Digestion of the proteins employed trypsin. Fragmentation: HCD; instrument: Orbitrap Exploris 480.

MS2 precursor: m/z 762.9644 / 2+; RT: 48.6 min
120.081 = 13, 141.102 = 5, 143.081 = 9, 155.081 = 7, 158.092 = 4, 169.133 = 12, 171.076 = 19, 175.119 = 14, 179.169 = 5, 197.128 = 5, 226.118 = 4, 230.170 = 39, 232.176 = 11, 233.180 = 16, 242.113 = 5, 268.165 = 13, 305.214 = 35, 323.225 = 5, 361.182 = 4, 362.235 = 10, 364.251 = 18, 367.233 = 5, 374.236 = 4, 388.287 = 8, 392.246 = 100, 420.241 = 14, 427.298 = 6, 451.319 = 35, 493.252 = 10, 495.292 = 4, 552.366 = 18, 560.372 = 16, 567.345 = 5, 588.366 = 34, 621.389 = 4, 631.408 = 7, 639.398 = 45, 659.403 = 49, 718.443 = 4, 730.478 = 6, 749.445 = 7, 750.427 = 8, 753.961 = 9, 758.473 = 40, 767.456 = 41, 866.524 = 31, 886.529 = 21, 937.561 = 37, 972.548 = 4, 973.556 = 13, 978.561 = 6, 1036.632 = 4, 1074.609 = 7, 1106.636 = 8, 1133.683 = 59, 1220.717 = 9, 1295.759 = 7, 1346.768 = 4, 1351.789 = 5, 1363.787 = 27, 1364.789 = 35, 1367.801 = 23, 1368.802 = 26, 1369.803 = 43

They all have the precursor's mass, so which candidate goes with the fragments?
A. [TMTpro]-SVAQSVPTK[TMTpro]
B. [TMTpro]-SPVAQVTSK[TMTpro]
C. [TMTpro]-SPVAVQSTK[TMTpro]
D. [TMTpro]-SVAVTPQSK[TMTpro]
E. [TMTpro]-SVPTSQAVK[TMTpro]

Chosen: C ([TMTpro]-SPVAVQSTK[TMTpro]). Matched fragment ions of the b and y series: 7 for A, 12 for B, 16 for C, 5 for D and 7 for E.

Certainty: high, 99%
Interpreted peaks: 451.319: y1, 552.366: y2, 639.398: y3, 767.456: y4, 866.524: y5, 937.561: y6, 1036.632: y7, 1133.683: y8, 567.345: y8^2+, 392.246: b1, 588.366: b3, 659.403: b4, 758.473: b5, 886.529: b6, 973.556: b7, 1074.609: b8, 621.389: y3-H2O, 749.445: y4-H2O, 750.427: y4-NH3, 364.251: a1, 560.372: a3, 631.408: a4, 730.478: a5, 753.961: prec-H2O^2+, 169.133: internal PV-CO, 197.128: internal PV, 268.165: internal PVA, 367.233: internal PVAV, 495.292: internal PVAVQ, 305.214: cleaved tag